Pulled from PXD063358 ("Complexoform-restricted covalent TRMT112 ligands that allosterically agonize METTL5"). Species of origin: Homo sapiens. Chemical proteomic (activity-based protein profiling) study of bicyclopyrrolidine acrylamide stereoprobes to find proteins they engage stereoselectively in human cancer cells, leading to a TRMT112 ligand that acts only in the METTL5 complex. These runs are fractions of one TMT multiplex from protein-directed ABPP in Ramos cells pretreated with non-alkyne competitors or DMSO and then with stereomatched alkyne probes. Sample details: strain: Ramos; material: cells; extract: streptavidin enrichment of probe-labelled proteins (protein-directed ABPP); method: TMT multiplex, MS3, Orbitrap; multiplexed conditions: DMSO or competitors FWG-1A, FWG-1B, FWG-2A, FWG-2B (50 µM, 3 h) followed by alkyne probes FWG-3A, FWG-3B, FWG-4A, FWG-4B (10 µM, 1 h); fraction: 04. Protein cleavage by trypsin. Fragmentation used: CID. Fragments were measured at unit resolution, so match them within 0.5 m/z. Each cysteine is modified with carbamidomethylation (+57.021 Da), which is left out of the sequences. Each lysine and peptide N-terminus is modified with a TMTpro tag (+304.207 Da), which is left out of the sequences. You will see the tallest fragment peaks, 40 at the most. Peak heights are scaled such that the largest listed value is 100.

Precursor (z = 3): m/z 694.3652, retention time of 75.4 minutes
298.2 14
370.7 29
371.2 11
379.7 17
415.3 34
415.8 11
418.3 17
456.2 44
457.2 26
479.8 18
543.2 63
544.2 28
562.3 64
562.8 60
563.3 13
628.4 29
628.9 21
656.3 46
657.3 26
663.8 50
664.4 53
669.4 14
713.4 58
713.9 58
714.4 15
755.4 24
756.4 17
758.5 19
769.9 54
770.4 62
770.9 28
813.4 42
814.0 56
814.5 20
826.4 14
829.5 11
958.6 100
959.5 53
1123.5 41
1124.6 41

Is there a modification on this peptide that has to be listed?
No, there is none to report.

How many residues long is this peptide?
Number of residues: 18.

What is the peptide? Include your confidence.
  LPATAAEPEAAVISNGEH [confident]

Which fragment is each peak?
958.6 -> b7, 562.3 -> y11++, 543.2 -> y5, 770.4 -> b13++, 713.9 -> b12++, 959.5 -> b7 isotope, 663.8 -> b11++, 656.3 -> y6, 456.2 -> y4, 813.4 -> b14++, 1123.5 -> y11, 628.4 -> b10++, 544.2 -> y5 isotope, 657.3 -> y6 isotope, 755.4 -> y7, 758.5 -> b5, 479.8 -> b7++, 379.7 -> b5++, 418.3 -> b1, 826.4 -> y8, 669.4 -> b4-H2O, 829.5 -> b6

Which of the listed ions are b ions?
b1, b5, b6, b7, b10, b11, b12, b13 and b14.